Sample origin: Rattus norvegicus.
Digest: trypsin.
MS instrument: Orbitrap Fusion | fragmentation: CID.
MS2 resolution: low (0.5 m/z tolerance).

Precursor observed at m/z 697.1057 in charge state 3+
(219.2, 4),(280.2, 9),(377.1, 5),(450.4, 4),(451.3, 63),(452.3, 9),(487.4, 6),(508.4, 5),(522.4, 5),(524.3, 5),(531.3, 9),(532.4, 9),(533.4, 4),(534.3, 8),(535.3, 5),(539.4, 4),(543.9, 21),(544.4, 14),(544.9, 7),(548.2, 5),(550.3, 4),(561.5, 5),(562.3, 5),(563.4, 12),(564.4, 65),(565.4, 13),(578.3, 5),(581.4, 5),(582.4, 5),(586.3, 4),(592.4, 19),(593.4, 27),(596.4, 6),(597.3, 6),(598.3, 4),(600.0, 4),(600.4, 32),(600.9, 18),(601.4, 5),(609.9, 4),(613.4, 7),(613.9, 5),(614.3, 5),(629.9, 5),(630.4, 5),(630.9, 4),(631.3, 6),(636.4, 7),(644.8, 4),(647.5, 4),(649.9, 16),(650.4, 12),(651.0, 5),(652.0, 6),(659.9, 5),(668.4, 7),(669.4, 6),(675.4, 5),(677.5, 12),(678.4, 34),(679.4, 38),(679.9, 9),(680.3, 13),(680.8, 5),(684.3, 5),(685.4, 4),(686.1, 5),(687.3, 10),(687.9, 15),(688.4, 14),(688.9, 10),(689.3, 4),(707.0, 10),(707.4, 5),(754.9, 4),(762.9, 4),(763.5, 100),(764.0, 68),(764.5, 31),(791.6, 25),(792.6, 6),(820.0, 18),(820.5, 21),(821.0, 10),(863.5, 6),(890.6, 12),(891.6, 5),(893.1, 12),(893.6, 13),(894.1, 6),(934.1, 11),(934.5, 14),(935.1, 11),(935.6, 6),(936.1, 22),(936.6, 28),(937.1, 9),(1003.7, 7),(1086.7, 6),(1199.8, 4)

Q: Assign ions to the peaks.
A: y1 +K[+304.2054] 451.3; y2 +L 564.4; y3 +L 677.5; y4 +N 791.6; y5 +V 890.6; y6 +I 1003.7; b6^2+ 487.4; b7 +L 1086.7; b7^2+ 543.9; b8 +I 1199.8; b8^2+ 600.4; b9^2+ +V 649.9; b10^2+ +N 707.0; b11^2+ +L 763.5; b12^2+ +L 820.0; b3-18 280.2; y1 isotope 452.3; y2 isotope 565.4; y4 isotope 792.6; y5 isotope 891.6

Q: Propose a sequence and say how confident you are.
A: [+42.0106]-AALK[+304.2054]DQLIVNLLK[+304.2054] (confidence 0.99)

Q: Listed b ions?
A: b6, b7, b8, b9, b10, b11 and b12.

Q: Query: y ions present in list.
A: y1, y2, y3, y4, y5 and y6.

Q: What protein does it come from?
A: L-lactate dehydrogenase A chain (Ldha, P04642), residues 2 to 14 (not unique: other genes encoding it, 1).